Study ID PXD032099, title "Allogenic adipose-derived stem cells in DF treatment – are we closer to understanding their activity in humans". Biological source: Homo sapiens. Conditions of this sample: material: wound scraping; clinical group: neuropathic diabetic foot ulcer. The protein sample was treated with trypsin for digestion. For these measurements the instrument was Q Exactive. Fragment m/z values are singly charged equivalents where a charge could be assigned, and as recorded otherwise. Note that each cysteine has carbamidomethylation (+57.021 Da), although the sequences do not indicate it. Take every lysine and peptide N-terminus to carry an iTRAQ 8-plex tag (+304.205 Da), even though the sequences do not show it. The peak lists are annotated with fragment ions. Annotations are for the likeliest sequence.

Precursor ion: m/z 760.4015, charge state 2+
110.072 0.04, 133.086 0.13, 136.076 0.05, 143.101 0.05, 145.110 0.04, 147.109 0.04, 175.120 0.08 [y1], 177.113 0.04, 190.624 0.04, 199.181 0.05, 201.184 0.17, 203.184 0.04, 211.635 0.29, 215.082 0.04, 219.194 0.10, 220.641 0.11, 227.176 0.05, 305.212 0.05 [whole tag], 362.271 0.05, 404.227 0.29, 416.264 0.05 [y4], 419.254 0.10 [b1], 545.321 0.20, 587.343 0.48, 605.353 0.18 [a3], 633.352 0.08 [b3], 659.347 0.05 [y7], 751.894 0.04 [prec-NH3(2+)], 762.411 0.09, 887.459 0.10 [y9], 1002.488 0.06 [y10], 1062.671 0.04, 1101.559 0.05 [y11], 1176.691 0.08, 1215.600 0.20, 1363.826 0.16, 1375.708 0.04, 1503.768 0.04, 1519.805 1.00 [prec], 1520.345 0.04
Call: NVDEVGGEALGR
Reliability: good, 90%
Molecular formula: C56[13C]7H106N19[15N]O23
Monoisotopic mass: 1518.7945 Da
Precursor error: -4.0 ppm
Explained intensity: 38%
Protein match: Hemoglobin subunit beta (HBB, P68871)
Cleavage: one end was not made by the enzyme